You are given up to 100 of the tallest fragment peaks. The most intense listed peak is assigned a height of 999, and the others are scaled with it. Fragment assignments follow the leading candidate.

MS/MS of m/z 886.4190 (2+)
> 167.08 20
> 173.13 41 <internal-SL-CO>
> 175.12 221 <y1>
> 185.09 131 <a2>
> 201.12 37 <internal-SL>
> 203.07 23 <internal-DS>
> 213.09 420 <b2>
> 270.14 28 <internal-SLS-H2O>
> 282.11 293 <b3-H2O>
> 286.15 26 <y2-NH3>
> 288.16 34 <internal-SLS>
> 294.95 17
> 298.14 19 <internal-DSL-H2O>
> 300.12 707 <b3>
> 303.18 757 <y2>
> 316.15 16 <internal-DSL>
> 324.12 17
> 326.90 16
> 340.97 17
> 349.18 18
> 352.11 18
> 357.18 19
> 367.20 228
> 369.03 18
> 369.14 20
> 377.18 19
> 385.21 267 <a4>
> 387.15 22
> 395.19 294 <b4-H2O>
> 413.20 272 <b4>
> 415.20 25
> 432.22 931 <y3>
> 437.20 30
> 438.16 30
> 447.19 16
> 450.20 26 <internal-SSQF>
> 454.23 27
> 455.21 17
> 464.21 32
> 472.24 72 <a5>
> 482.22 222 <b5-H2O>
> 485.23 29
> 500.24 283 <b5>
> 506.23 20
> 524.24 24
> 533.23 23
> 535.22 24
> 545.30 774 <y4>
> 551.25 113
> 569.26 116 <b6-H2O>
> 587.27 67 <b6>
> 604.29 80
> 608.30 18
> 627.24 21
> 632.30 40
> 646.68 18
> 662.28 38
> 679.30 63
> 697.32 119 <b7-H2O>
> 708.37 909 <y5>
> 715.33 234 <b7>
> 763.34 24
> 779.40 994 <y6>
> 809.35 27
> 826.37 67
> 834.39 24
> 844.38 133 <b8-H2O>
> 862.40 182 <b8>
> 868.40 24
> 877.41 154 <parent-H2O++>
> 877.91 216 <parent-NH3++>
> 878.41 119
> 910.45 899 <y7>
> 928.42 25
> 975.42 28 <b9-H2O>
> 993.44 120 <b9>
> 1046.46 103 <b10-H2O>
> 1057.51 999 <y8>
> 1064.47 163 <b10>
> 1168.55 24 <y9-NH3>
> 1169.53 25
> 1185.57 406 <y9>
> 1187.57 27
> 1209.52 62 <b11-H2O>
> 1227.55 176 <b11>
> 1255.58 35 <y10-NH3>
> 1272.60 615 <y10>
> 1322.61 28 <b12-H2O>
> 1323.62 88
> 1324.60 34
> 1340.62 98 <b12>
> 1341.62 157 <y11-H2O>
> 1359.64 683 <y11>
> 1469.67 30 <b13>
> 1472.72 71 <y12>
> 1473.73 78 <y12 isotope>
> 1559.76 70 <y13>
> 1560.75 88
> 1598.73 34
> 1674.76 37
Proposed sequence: PDSLSSQFMAYIEQR, very strong, 99%
Elemental formula: C77H118N20O26S
Theoretical neutral mass: 1770.8247 Da
Error: -0.7 ppm
Matched intensity: 89%
Bonds covered: 13 of 14
Source protein: DISP complex protein LRCH3 (LRCH3, Q96II8)
Location: 398-412
Observed mass: 1770.823 Da
Residues the ladder does not order: P1-D2

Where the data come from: The sample is from Homo sapiens. Frag. method: HCD.